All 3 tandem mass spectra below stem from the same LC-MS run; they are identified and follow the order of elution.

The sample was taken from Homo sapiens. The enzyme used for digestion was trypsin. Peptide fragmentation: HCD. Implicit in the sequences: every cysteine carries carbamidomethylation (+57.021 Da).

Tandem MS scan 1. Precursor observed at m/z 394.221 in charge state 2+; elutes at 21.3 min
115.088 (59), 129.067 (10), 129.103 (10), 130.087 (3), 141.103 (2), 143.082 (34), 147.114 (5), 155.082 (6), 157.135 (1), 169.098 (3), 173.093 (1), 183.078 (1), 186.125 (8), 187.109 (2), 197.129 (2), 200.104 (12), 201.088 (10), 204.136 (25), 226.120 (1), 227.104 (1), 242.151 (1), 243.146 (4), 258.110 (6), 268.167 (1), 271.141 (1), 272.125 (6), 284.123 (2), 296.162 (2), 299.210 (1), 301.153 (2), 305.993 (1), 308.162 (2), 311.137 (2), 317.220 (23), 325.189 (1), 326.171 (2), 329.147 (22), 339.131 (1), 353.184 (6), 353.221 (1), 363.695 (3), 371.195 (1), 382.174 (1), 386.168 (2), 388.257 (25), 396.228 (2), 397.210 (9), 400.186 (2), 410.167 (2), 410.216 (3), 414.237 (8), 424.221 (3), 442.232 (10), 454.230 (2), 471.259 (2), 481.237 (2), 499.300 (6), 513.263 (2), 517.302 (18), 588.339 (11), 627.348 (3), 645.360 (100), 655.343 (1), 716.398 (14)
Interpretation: AAGAEALGK
Confidence in the match: firm, 99%
Source protein: Leucine-rich repeat-containing protein 45 (LRRC45, Q96CN5); Residues: 100-108; Taxon: Homo sapiens; Order not fixed by the main ion series: none
Fragment annotation:
115.09 → a2+
129.07 → int AG
129.10 → y1-H2O+
130.09 → y1-NH3+
143.08 → b2+
147.11 → y1+
173.09 → int AE-CO
183.08 → int AE-H2O
186.13 → y2-H2O+
187.11 → y2-NH3+
200.10 → b3+
201.09 → int AE
204.14 → y2+
242.15 → int ALG
243.15 → a4+
258.11 → int GAE
271.14 → b4+
272.13 → int AEA
299.21 → y3-H2O+
317.22 → y3+
329.15 → int AGAE
371.20 → int EALG
382.17 → b5-H2O+
388.26 → y4+
400.19 → b5+
517.30 → y5+
588.34 → y6+
627.35 → y7-H2O+
645.36 → y7+
716.40 → y8+

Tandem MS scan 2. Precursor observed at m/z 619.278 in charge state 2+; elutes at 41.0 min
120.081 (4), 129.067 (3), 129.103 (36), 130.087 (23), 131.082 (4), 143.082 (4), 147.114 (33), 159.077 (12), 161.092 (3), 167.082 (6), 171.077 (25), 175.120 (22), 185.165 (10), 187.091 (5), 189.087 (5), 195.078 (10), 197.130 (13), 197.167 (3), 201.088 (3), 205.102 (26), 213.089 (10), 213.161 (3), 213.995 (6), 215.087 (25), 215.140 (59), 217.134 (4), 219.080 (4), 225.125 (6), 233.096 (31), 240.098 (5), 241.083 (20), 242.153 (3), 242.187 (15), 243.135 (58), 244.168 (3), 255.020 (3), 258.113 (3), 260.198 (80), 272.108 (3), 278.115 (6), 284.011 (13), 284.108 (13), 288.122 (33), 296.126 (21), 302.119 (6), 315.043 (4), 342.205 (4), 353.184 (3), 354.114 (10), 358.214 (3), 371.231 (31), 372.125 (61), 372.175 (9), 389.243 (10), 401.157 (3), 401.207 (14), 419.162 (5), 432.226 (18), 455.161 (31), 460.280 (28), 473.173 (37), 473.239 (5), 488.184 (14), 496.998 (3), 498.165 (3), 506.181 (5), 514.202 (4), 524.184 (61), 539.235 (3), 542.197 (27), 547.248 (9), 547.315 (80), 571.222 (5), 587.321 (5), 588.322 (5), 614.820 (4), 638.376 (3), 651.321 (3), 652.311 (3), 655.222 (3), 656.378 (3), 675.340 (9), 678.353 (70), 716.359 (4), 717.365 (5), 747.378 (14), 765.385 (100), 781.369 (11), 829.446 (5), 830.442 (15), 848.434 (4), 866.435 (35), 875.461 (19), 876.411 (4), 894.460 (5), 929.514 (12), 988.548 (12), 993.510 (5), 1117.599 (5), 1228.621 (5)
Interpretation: [-17.0265]-QEMTSMSAELK
Confidence in the match: firm, 99%
Source protein: Leucine-rich repeat-containing protein 45 (LRRC45, Q96CN5); Residues: 395-405; Taxon: Homo sapiens; Order not fixed by the main ion series: Q1-E2
Fragment annotation:
129.10 → y1-H2O+
130.09 → y1-NH3+
131.08 → int SA-CO
147.11 → y1+
159.08 → int SA
161.09 → int TS-CO
171.08 → int TS-H2O
189.09 → int TS
201.09 → int AE
205.10 → int MT-CO
213.09 → a2+
215.09 → int MT-H2O
215.14 → int EL-CO
219.08 → int SM
225.13 → int EL-H2O
233.10 → int MT
241.08 → b2+
242.19 → y2-H2O+
243.14 → int EL
260.20 → y2+
288.12 → int SAE
354.11 → b3-H2O+
371.23 → y3-H2O+
372.13 → b3+
389.24 → y3+
401.21 → int SAEL
419.16 → int MSAE
455.16 → b4-H2O+
460.28 → y4+
473.17 → b4+
542.20 → b5-H2O+
547.32 → y5+
678.35 → y6+
747.38 → y7-H2O+
765.39 → y7+
866.44 → y8+

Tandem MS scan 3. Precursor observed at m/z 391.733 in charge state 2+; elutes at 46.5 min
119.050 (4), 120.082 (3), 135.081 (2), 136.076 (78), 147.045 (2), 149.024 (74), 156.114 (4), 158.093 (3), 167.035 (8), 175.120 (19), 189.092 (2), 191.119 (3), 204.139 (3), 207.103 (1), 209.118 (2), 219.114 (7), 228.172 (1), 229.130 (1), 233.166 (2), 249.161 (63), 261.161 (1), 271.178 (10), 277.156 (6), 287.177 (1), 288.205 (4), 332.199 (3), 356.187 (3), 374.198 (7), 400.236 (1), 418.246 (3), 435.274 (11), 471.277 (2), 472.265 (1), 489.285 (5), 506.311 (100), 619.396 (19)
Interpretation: YLAFLR
Confidence in the match: firm, 99%
Source protein: Large ribosomal subunit protein uL13 (RPL13A, P40429); Residues: 54-59; Taxon: Homo sapiens; Order not fixed by the main ion series: none
Fragment annotation:
120.08 → imm. F
136.08 → imm. Y
158.09 → y1-NH3+
175.12 → y1+
191.12 → int AF-CO
219.11 → int AF
233.17 → int FL-CO
249.16 → a2+
261.16 → int FL
271.18 → y2-NH3+
277.16 → b2+
288.21 → y2+
332.20 → int LAF
418.25 → y3-NH3+
435.27 → y3+
489.29 → y4-NH3+
506.31 → y4+
619.40 → y5+